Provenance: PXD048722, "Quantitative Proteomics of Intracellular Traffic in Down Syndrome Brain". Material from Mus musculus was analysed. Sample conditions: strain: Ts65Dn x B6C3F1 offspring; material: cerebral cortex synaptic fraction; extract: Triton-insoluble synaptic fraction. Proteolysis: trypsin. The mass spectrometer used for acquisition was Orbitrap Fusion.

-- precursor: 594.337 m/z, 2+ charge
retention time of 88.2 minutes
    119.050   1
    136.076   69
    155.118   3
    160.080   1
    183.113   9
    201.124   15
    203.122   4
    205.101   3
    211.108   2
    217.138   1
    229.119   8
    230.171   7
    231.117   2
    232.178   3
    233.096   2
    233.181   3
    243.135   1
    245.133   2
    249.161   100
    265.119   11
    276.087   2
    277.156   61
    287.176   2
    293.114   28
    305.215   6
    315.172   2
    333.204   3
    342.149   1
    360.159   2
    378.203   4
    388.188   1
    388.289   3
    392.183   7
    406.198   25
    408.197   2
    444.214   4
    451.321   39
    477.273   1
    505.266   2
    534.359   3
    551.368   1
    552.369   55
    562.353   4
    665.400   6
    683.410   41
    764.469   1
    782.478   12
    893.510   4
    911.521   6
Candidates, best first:
  LYEVMTK[TMTpro], 99%
Modifications: a TMTpro tag on K7
Explained intensity: 90%
Bond coverage: 5 of 6
Measured neutral mass: 1186.659 Da
Order not fixed by the main ion series: L1-Y2
Peak annotations:
y1 451.321
y2 552.369
y3 683.410
y4 782.478
y5 911.521
b2 277.156
b3 406.198
b4 505.266
y2-H2O 534.359
y3-H2O 665.400
y4-H2O 764.469
y5-H2O 893.510
b3-H2O 388.188
a2 249.161
a3 378.203
a4 477.273
int. EV-CO 201.124
int. VM-CO 203.122
int. MT-CO 205.101
int. EV-H2O 211.108
int. EV 229.119
int. VM 231.117
int. MT 233.096
int. YE-CO 265.119
int. YE 293.114
int. EVM-H2O 342.149
int. EVM 360.159
int. YEV 392.183
imm Y 136.076
tag ion 305.215